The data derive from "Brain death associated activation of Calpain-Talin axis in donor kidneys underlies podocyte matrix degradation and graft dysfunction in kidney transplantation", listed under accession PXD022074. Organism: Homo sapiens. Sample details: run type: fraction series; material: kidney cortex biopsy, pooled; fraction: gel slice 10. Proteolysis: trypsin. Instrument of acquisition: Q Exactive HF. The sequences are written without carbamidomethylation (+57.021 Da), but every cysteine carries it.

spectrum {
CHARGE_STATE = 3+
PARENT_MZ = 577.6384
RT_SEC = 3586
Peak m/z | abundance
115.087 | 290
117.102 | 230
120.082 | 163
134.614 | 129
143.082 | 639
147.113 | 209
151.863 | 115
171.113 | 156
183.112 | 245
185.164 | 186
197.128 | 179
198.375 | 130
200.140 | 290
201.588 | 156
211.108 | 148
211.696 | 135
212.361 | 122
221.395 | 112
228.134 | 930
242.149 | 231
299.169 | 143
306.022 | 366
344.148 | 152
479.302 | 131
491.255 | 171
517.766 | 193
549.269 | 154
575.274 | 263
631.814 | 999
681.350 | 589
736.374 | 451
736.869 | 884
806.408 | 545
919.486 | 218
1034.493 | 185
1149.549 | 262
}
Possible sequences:
1. AAVQVLDDIEKCLEK, near certain
PTMs: only the fixed ones
Chemical formula: C74H127N19O26S
Monoisotopic mass: 1729.8920 Da
Share of listed intensity explained: 71%
Backbone bonds with an ion: 10 of 14
From protein: Methylmalonyl-CoA mutase, mitochondrial (MMUT, P22033)
Position in protein: 731-745
Species: Homo sapiens
Fragment ions:
147.113,y1
549.269,y4
806.408,y6
919.486,y7
517.766,y8 2+
1149.549,y9
575.274,y9 2+
631.814,y10 2+
681.350,y11 2+
143.082,b2
242.149,b3
736.374,y12-H2O 2+
736.869,y12-NH3 2+
115.087,a2
171.113,AV internal
200.140,VQ-CO internal
228.134,VQ internal
299.169,AVQ internal